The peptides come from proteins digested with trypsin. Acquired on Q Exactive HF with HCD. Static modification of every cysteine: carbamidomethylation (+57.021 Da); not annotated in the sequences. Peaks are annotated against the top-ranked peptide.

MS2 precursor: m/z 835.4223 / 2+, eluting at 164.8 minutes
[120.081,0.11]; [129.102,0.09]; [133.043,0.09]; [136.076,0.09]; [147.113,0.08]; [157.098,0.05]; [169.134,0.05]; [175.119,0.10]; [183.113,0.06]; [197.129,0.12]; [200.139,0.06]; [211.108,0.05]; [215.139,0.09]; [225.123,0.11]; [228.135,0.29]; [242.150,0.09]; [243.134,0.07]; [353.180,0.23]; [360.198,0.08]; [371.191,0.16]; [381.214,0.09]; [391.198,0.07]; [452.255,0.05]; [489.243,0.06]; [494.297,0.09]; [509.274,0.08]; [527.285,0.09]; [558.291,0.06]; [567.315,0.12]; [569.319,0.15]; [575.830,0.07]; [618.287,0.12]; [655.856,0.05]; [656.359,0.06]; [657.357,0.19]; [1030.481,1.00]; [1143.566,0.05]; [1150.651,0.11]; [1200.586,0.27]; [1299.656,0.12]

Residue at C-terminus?
R = arginine.

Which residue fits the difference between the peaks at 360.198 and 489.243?
The gap is 129.045, which matches glutamate (E), residue mass 129.043.

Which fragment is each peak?
y1+ +R at 175.119, y3+ +GQ at 360.198, y4+ +E at 489.243, y5+ +E at 618.287, y9+ at 1030.481, y10+ +I at 1143.566, y11+ +G at 1200.586, y12+ +V at 1299.656, b2+ +EL at 243.134, b3+ +Q at 371.191, b5+ +VG at 527.285, b2-H2O+ at 225.123, b3-H2O+ at 353.180, b4-H2O+ at 452.255, b5-H2O+ at 509.274, a2+ at 215.139, internal VG-CO at 129.102, internal VG at 157.098, internal PV-CO at 169.134, internal PV at 197.129, internal QV-CO at 200.139, internal QV at 228.135, internal LQ at 242.150

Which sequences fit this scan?
ELQVGIPVTDEEGQR, 99%

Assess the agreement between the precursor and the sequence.
Referenced to the computed m/z of 835.4232, the error is -1.1 ppm.